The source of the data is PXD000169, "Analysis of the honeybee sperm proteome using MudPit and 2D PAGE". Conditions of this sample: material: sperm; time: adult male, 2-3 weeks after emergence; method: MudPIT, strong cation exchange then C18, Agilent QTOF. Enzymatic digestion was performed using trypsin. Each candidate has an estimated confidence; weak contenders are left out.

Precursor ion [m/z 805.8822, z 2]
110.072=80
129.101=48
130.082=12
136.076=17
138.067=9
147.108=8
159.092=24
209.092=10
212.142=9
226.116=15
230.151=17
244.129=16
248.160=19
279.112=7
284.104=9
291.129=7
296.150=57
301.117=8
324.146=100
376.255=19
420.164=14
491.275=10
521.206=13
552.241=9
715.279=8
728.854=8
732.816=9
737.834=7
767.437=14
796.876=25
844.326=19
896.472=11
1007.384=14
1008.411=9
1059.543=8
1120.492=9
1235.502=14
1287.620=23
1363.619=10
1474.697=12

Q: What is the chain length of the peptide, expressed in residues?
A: A total of 12 residues.

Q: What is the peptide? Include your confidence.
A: HWNNYEYIDKTK 0.99

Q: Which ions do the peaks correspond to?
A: 110.072 (imm(H)), 129.101 (y(1)-H2O), 130.082 (y(1)-NH3), 136.076 (imm(Y)), 147.108 (y(1)), 159.092 (imm(W)), 230.151 (y(2)-H2O), 244.129 (int DK), 248.160 (y(2)), 296.150 (a(2)), 324.146 (b(2)), 376.255 (y(3)), 420.164 (b(3)-H2O), 491.275 (y(4)), 521.206 (int NNYE), 552.241 (b(4)), 715.279 (b(5)), 728.854 (y(11)-NH3^2+), 732.816 (b(11)^2+), 767.437 (y(6)), 796.876 (precursor-H2O^2+), 844.326 (b(6)), 896.472 (y(7)), 1007.384 (b(7)), 1059.543 (y(8)), 1120.492 (b(8)), 1235.502 (b(9)), 1287.620 (y(10)), 1363.619 (b(10))

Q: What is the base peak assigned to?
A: The signal at m/z 324.146 is annotated b(2): the first 2 residues (HW), charge 1+.